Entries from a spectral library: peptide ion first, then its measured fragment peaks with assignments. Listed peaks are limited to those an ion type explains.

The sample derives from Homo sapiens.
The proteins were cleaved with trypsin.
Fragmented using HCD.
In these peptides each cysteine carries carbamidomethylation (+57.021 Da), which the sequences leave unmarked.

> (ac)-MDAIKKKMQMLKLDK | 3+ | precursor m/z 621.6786
-----
{129.1020, 100} [y1-H2O]
{130.0860, 19} [y1-NH3]
{146.0632, 44} [a1]
{147.1127, 26} [y1]
{159.0766, 8} [int DA-CO]
{174.0581, 36} [b1]
{187.0717, 4} [int DA]
{242.1860, 14} [int IK]
{244.1294, 4} [y2-H2O]
{257.1969, 14} [int KK]
{260.1067, 5} [int MQ]
{262.1393, 22} [y2]
{289.0850, 39} [b2]
{332.1274, 10} [a3]
{357.2139, 5} [y3-H2O]
{360.1216, 28} [b3]
{375.2230, 14} [y3]
{473.2068, 5} [b4]
{503.3201, 9} [y4]
{616.4045, 6} [y5]
{747.4431, 7} [y6]
{875.5086, 4} [y7]
{988.5315, 5} [b8]
{1006.5409, 13} [y8]
{1134.6334, 10} [y9]
{1244.7271, 5} [y10-H2O]
{1262.7345, 6} [y10]
-----
Confidence in the match: 99%

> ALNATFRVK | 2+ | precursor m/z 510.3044
-----
{129.1026, 16} [y1-H2O]
{130.0867, 4} [y1-NH3]
{147.1131, 10} [y1]
{157.1339, 66} [a2]
{158.0927, 4} [int NA-CO]
{185.1288, 39} [b2]
{186.0883, 3} [int NA]
{228.1348, 3} [int LN]
{299.1726, 25} [b3]
{342.2159, 4} [a4]
{370.2099, 12} [b4]
{402.2835, 8} [y3]
{409.2383, 8} [y7-H2O^2]
{409.7323, 10} [y7-NH3^2]
{418.2434, 85} [y7^2]
{466.2760, 5} [y8-NH3^2]
{471.2560, 3} [b5]
{474.7869, 25} [y8^2]
{501.3004, 19} [p-H2O^2]
{501.8004, 21} [p-H2O^2 13C]
{549.3512, 22} [y4]
{650.3997, 52} [y5]
{721.4410, 35} [y6]
{774.4224, 5} [b7]
{817.4637, 4} [y7-H2O]
{835.4810, 100} [y7]
{873.4927, 8} [b8]
-----
Confidence in the match: 99%

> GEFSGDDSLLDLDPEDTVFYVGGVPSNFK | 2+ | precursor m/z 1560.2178
-----
{120.0806, 9} [imm F]
{294.1812, 5} [y2]
{299.1351, 13} [int PSN]
{334.1396, 5} [b3]
{342.1294, 8} [int DPE]
{375.1141, 9} [int SGDD]
{391.1967, 4} [y3-NH3]
{407.1552, 3} [int FSGD]
{408.2241, 7} [y3]
{421.1713, 6} [b4]
{443.1776, 4} [int PEDT]
{446.2026, 9} [int PSNF]
{542.2441, 8} [int PEDTV]
{574.2962, 6} [y5-H2O]
{575.2822, 9} [y5-NH3]
{592.3082, 100} [y5]
{689.3090, 3} [int PEDTVF]
{691.3780, 4} [y6]
{708.2427, 3} [b7]
{748.3959, 6} [y7]
{795.2744, 4} [b8]
{805.4188, 30} [y8]
{904.4926, 10} [y9]
{1067.5428, 8} [y10]
{1136.4669, 4} [b11]
{1214.6025, 8} [y11]
{1755.8523, 11} [y16]
{1756.8632, 14} [y16 13C]
-----
Confidence in the match: 99%